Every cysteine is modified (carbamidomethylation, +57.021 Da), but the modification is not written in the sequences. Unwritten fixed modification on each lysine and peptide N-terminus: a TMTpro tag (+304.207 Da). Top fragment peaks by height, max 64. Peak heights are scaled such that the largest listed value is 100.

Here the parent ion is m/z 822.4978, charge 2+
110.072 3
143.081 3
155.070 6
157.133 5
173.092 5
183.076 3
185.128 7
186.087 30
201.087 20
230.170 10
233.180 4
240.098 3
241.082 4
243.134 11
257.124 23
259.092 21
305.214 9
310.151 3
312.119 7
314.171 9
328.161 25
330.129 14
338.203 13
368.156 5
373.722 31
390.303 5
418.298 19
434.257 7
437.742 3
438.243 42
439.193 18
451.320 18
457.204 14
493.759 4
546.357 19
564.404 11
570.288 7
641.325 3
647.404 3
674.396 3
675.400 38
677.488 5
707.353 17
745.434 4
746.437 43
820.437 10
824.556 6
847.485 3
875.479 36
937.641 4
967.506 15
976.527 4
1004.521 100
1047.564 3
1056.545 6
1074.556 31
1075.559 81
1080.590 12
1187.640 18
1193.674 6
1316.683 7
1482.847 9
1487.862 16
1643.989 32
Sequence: EGTDIFIIK
Posterior probability: 0.90
Mods: only the fixed ones
Formula: C64[13C]14H128N12[15N]4O21
Calculated mass: 1642.9791 Da
Explained intensity: 16%
Bond coverage: 6 of 8
Order taken from the database: G2-D4
Peak assignments:
| m/z | ion |
|---|---|
| 305.214 | whole tag |
| 434.257 | b(1) |
| 451.320 | y(1) |
| 564.404 | y(2) |
| 677.488 | y(3) |
| 707.353 | b(4) |
| 820.437 | b(5) |
| 824.556 | y(4) |
| 937.641 | y(5) |
| 967.506 | b(6) |
| 1080.590 | b(7) |
| 1193.674 | b(8) |
| 1643.989 | precursor |

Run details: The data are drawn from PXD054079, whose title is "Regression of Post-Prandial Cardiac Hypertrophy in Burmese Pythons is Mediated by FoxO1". Organism(s): Python bivittatus. The sample: material: heart ventricle tissue; mixed: pooled feeding timepoints (TMT multiplex). Proteolytic enzyme: trypsin. The spectra were recorded on Q Exactive HF-X. Note that fragments of known charge are reported as if singly charged.